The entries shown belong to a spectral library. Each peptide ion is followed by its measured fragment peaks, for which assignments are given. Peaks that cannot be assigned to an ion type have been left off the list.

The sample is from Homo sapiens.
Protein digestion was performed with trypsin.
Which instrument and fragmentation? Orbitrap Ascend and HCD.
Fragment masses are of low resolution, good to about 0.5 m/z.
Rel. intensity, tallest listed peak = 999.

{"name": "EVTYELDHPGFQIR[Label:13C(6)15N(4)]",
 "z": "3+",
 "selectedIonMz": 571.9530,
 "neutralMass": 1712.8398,
 "mz_array": [185.12, 201.11, 229.11, 432.80, 546.86, 611.28, 630.41, 692.91, 727.49, 728.41, 743.46, 864.57],
 "intensity_array": [190, 370, 166, 176, 273, 279, 158, 388, 999, 171, 314, 149],
 "ion": ["y1+", "a2+", "b2+", "y7++", "y9++", "y10++", "y5+", "y11++", "y6+", "y6+ M+1", "y12++", "y7+"]}
Confidence: confident, 99%

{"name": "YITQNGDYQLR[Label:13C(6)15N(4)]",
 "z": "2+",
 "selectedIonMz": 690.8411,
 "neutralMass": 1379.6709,
 "mz_array": [185.09, 249.17, 277.22, 298.15, 353.14, 506.32, 589.30, 681.86, 704.51, 761.50, 875.54, 1003.57, 1104.60, 1196.62],
 "intensity_array": [423, 630, 243, 284, 472, 224, 306, 534, 134, 363, 754, 248, 999, 242],
 "ion": ["y1+", "a2+", "b2+", "y2+", "y5++", "b4+", "y4+", "precursor-H2O++", "y5+", "y6+", "y7+", "y8+", "y9+", "b10+"]}
Confidence: confident, 99%